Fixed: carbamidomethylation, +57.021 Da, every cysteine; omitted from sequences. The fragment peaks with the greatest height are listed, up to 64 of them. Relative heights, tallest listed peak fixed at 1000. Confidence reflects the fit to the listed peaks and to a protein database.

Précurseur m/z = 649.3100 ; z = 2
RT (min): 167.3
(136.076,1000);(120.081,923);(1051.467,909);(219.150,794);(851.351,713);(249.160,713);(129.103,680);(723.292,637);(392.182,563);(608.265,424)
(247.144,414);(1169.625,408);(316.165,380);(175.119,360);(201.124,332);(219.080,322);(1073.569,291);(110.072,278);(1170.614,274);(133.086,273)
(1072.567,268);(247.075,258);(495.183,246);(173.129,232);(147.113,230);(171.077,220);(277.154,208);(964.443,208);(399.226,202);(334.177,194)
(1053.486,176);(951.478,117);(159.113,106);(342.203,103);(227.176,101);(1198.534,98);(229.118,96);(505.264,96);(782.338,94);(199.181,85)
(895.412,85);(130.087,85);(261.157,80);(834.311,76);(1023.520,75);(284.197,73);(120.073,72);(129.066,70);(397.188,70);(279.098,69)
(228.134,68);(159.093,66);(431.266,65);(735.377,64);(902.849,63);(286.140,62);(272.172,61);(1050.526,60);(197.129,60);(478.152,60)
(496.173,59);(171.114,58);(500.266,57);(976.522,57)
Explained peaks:
175.119,y1 +R
495.183,y3 +CC
608.265,y4 +L
723.292,y5 +D
851.351,y6 +Q
964.443,y7 +L
1051.467,y8 +S
1198.534,y9 +F
247.144,b2 +VF
334.177,b3 +S
478.152,y3-NH3
316.165,b3-H2O
219.150,a2
173.129,int(SL-CO)
201.124,int(SL)
229.118,int(DL)
120.081,immonium F
Call: VFSLQDLCCR (fairly confident)
Calculated mass: 1296.5955 Da
Cleavages seen: 8 of 9
Organism: Homo sapiens
Observed mass: 1296.605 Da
Stretches of unproven order: none

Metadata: Species sampled: Homo sapiens. enzyme=trypsin. How were the ions fragmented? By HCD.